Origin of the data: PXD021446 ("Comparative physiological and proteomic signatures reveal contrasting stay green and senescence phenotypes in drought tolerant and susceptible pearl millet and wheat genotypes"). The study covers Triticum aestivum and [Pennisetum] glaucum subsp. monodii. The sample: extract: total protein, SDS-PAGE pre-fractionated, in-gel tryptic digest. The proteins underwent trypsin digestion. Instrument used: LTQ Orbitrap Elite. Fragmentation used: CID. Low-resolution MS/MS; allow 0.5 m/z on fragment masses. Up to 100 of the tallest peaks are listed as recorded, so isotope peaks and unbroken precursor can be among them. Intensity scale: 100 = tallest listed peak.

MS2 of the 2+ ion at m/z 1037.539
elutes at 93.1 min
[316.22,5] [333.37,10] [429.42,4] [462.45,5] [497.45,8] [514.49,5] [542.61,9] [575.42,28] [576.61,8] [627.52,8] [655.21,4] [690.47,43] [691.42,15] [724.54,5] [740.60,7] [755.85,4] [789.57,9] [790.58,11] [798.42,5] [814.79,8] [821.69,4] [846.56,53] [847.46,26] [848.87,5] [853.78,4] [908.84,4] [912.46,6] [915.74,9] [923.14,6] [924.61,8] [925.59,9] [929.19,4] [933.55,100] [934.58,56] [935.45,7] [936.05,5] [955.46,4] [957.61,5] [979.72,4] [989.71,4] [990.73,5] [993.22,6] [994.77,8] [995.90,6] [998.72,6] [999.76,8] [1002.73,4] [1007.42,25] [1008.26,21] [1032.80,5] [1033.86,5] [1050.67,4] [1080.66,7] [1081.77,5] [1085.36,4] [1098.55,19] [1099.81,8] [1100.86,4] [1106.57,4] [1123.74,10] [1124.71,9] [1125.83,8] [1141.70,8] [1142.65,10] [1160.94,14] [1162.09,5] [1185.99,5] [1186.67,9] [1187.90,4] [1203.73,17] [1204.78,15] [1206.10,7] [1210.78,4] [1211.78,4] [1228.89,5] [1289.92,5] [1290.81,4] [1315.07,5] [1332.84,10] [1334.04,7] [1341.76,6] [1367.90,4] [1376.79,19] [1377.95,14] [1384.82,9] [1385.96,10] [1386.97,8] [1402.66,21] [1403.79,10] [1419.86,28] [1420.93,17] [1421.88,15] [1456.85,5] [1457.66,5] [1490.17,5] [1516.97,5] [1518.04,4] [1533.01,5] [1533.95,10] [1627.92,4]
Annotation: y3 +TGR (333.37) | y4 +E (462.45) | y5 +L (575.42) | y6 +D (690.47) | y7 +V (789.57) | y8 +G (846.56) | y9 +S (933.55) | y11 +K(+43.01)V (1203.73) | y12 +E (1332.84) | y13 +S (1419.86) | y14 +L (1533.01) | b4 (429.42) | b10 (1141.70) | b11 +S (1228.89) | b13 +GV (1384.82) | y3-NH3 (316.22) | y11-NH3 (1186.67) | y15-H2O (1627.92) | y15-H2O++ (814.79) | b7-H2O (724.54) | b10-H2O (1123.74) | b11-H2O (1210.78) | b11-NH3 (1211.78) | b13-NH3 (1367.90) | a5 (514.49) | a6 (627.52) | y5 M+1 (576.61) | y6 M+1 (691.42) | y8 M+1 (847.46) | y9 M+1 (934.58) | y11 M+1 (1204.78) | b13 M+1 (1385.96) | y13 M+1 (1420.93)
ID: IGEELLSEK(+43.01)VSGVDLETGR
ID confidence: good
Chemical formula: C87H148N24O34
Matched intensity: 52%
Bonds covered: 12 of 18
Precursor neutral mass: 2073.063 Da
Order not fixed by the main ion series: I1-E4, K9-V10, T17-R19